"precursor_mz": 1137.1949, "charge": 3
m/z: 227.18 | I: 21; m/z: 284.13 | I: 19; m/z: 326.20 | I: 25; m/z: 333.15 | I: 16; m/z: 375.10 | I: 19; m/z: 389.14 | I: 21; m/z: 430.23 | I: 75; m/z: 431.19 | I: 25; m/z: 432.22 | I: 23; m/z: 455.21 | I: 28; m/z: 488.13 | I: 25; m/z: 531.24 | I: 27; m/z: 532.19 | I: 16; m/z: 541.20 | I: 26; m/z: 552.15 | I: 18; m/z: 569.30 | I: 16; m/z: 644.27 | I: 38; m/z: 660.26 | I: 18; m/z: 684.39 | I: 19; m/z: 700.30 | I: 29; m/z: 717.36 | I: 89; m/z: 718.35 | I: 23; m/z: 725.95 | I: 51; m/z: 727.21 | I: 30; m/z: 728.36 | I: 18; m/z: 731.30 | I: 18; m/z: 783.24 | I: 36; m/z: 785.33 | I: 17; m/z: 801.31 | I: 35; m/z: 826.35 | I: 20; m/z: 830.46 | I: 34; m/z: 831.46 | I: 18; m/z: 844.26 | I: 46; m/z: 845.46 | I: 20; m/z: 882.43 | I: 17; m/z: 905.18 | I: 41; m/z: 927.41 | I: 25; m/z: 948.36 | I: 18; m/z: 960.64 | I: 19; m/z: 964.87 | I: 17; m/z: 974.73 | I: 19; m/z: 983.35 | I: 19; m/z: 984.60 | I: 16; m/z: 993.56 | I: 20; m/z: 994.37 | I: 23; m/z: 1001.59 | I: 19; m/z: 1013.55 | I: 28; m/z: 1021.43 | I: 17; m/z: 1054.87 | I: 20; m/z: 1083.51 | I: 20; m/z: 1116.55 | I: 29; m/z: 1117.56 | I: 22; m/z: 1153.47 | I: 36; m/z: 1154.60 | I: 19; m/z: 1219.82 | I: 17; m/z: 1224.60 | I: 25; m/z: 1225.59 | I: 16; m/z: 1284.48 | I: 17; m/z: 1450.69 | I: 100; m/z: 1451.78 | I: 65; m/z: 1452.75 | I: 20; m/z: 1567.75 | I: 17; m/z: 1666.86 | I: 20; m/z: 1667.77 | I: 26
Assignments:
333.15	y2
430.23	y3
660.26	y5
717.36	y6
830.46	y7
993.56	y8
1153.47	y9
1224.60	y10
1450.69	y12
725.95	y12++
783.24	y13++
1666.86	y14
389.14	b3
488.13	b4
644.27	b6
731.30	b7
541.20	y4-H2O
700.30	y6-NH3
826.35	b8-H2O
431.19	y3 isotope
718.35	y6 isotope
831.46	y7 isotope
1154.60	y9 isotope
1225.59	y10 isotope
1451.78	y12 isotope
Sequence: IC[Carbamidomethyl]DVGVSLPLDENMTVTDPEAC[Carbamidomethyl]YIGTEPWK (99%)
Mods: carbamidomethylation on C2 and carbamidomethylation on C22
Elemental formula: C148H229N35O51S3
Mass error: +1.9 ppm
Backbone bonds with an ion: 15 of 29
Measured neutral mass: 3408.563 Da
Residues whose order the peaks leave open: I1-D3, G5-V6, L8-V16, P19-E20, T26-E27, W29-K30

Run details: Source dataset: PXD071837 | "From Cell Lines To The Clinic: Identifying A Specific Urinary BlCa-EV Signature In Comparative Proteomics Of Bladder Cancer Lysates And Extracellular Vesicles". Sample species: Homo sapiens. The digest was prepared with trypsin. Mass spectrometer: Orbitrap Eclipse. Fragmentation method: HCD. Expect fragment mass errors of up to 0.5 m/z.